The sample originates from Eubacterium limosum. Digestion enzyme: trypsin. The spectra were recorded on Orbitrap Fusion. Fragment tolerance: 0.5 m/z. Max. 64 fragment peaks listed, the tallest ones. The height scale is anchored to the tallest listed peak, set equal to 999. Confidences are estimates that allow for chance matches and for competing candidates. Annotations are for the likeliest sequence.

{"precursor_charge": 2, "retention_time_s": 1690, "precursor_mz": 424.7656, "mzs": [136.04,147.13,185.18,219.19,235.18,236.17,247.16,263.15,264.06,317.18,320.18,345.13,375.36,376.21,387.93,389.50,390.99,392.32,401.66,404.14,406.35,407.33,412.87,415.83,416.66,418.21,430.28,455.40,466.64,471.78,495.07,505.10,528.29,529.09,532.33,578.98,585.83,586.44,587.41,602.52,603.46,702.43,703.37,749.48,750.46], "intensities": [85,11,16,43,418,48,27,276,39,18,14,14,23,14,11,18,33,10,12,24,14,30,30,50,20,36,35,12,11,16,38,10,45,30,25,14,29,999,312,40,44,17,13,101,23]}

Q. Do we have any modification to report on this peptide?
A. No, none.

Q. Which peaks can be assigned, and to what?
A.
* 147.13 = y1+
* 430.28 = y4+
* 586.44 = y6+
* 749.48 = y7+
* 375.36 = y7++
* 263.15 = b2+
* 532.33 = b5+
* 702.43 = b7+
* 235.18 = a2+
* 415.83 = p-H2O++
* 136.04 = Imm-Y
* 587.41 = y6+ isotope
* 750.46 = y7+ isotope

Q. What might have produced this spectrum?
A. VYGVLGIK
Conf.: 99%

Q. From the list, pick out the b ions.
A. b2, b5 and b7.

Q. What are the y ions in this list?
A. y1, y4, y6 and y7.